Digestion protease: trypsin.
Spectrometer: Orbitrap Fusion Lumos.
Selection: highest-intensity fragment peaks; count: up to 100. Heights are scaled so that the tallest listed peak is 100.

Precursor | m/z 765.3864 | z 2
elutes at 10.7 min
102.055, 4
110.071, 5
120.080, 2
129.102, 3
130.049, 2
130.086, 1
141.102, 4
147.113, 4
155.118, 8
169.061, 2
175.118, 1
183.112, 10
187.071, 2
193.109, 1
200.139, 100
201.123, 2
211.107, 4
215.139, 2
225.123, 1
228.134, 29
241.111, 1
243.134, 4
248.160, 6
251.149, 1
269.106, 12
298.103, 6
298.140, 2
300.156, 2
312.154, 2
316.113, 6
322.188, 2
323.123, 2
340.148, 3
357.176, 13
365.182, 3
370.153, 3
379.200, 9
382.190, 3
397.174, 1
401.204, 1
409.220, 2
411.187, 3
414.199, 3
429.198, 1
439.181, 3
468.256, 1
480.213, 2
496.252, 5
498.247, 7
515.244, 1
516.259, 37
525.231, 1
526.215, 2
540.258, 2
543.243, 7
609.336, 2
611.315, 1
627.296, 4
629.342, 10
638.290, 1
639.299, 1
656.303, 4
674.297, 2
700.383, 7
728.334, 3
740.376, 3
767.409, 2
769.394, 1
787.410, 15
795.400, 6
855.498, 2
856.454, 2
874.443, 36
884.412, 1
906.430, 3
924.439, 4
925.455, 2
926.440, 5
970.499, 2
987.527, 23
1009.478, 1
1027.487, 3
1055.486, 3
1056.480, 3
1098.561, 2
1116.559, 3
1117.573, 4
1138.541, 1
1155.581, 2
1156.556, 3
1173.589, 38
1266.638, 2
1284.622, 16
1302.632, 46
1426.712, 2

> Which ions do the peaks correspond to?
147.113 = y1 | 248.160 = y2 | 379.200 = y3 | 516.259 = y4 | 629.342 = y5 | 700.383 = y6 | 787.410 = y7 | 874.443 = y8 | 987.527 = y9 | 1173.589 = y11 | 1302.632 = y12 | 228.134 = b2 | 357.176 = b3 | 414.199 = b4 | 543.243 = b5 | 129.102 = y1-H2O | 130.086 = y1-NH3 | 498.247 = y4-H2O | 769.394 = y7-H2O | 970.499 = y9-NH3 | 1098.561 = y10-H2O | 1155.581 = y11-H2O | 1156.556 = y11-NH3 | 1284.622 = y12-H2O | 211.107 = b2-NH3 | 340.148 = b3-NH3 | 397.174 = b4-NH3 | 525.231 = b5-H2O | 526.215 = b5-NH3 | 639.299 = b6-NH3 | 200.139 = a2 | 515.244 = a5 | 169.061 = internal EG-H2O | 183.112 = internal LS-H2O | 187.071 = internal EG | 201.123 = internal LS | 215.139 = internal IE-CO | 225.123 = internal IE-H2O | 241.111 = internal HM-CO | 243.134 = internal IE | 251.149 = internal IH | 269.106 = internal HM | 298.103 = internal EGE-H2O | 300.156 = internal IEG | 316.113 = internal EGE | 322.188 = internal AIH | 370.153 = internal HMT | 382.190 = internal IHM | 409.220 = internal SAIH | 429.198 = internal IEGE | 102.055 = immonium E | 110.071 = immonium H

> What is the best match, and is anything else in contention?
NIEGELSSAIHMTK, 99%

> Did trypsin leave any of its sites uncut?
There are none.

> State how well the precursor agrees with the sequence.
Error in ppm: +1.8 (calculated m/z 765.3850).

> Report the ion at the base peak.
m/z 200.139, ion a2, the first 2 residues (NI), charge 1+, minus CO.